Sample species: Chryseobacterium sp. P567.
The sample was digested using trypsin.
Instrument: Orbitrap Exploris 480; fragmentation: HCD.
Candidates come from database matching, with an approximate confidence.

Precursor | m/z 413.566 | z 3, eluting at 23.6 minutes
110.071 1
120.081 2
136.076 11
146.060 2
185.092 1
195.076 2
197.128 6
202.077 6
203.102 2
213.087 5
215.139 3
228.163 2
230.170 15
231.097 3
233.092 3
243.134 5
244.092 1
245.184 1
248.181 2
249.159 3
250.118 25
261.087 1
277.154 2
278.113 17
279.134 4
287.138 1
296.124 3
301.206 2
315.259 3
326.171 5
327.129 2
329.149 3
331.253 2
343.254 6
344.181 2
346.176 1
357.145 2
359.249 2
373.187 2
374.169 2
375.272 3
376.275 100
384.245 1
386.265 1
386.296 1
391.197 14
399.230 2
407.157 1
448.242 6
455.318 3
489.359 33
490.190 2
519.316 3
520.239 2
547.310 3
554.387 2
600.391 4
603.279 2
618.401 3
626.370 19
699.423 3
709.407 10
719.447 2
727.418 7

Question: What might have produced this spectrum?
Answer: NYIETEIK(+229.16)
How sure: confident, 99%
Other possibilities: none in contention

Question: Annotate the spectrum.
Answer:
136.08,imm(Y)
203.10,internal-ET-CO
213.09,internal-ET-H2O
215.14,internal-IE-CO
230.17,whole tag
231.10,internal-ET
243.13,internal-IE
245.18,y2++
249.16,internal-YI-CO
250.12,a2
261.09,b2-NH3
277.15,internal-YI
278.11,b2
326.17,internal-IET-H2O
344.18,internal-IET
359.25,y1-NH3
373.19,b3-H2O
374.17,b3-NH3
376.28,y1
391.20,b3
489.36,y2
520.24,b4
600.39,y3-H2O
603.28,b5-H2O
618.40,y3
719.45,y4

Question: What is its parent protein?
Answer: Transcription termination/antitermination protein NusG (nusG, A0A0N0ZW52, Chryseobacterium indologenes), residues 21 to 28.

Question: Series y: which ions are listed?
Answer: y1, y2, y3 and y4.

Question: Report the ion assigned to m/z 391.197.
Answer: The ion observed at m/z 391.197 is b3. It represents the first 3 residues (NYI), charge 1+.

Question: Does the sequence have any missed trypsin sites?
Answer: The peptide contains none.